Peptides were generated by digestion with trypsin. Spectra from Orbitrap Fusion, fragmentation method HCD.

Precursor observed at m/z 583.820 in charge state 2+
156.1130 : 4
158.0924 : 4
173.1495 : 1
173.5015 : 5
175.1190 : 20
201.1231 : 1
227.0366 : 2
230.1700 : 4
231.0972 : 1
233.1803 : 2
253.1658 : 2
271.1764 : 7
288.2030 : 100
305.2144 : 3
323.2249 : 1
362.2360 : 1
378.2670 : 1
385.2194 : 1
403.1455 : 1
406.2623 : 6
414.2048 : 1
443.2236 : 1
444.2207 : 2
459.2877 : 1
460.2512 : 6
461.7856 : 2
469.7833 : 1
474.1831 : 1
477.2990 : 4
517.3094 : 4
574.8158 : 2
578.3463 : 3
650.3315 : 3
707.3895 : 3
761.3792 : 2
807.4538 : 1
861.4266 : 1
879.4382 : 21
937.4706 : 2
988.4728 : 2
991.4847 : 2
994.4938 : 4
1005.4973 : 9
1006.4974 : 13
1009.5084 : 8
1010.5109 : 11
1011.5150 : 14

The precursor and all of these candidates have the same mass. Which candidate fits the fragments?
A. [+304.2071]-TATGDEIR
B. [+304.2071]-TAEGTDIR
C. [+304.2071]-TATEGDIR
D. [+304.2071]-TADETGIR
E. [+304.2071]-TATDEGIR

C - [+304.2071]-TATEGDIR.

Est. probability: 0.99
Ions assigned: y1 (175.1190) | y2 (288.2030) | y4 (460.2512) | y7 (761.3792) | b1 (406.2623) | b2 (477.2990) | b3 (578.3463) | b4 (707.3895) | b6 (879.4382) | y1-NH3 (158.0924) | y2-NH3 (271.1764) | y3-H2O (385.2194) | y4-NH3 (443.2236) | b2-H2O (459.2877) | b6-H2O (861.4266) | a1 (378.2670) | p-H2O(2+) (574.8158) | internal-TE (231.0972) | internal-TEGD (403.1455) | tag ion (305.2144)